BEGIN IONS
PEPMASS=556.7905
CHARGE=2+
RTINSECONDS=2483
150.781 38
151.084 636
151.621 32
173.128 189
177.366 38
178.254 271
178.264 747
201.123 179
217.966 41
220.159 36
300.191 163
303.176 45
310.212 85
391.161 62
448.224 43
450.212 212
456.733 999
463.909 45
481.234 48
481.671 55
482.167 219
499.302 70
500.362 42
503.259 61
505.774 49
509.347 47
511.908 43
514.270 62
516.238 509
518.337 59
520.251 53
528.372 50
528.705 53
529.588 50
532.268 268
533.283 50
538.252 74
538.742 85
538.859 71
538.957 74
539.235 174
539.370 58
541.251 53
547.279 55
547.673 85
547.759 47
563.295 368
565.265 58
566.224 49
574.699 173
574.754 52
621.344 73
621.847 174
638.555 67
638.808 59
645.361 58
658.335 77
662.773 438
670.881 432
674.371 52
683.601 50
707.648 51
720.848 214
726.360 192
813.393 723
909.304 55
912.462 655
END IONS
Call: TVVSYIM[Oxidation]QR (prob. 99%)
Chemical formula: C48H81N13O15S
Cleavages seen: 6 of 8
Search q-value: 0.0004
Taxon: Homo sapiens
Precursor neutral mass: 1111.566 Da
Order taken from the database: T1-V2, Q8-R9
Assigned peaks:
456.73  y_7²⁺
813.39  y_6
912.46  y_7
563.30  y_4
450.21  y_3
726.36  y_5
173.13  a_2
201.12  b_2
300.19  b_3
645.36  b_6-H2O
303.18  y_2
448.22  y_7-NH3²⁺

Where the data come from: The sample was sourced from Homo sapiens. Conditions of this sample: material: brain tumor tissue; clinical group: medulloblastoma; extract: HLA class I immunoprecipitation (W6/32). The analysis was done without digesting the sample with a protease. Recorded with CID fragmentation (instrument: Orbitrap Fusion Lumos).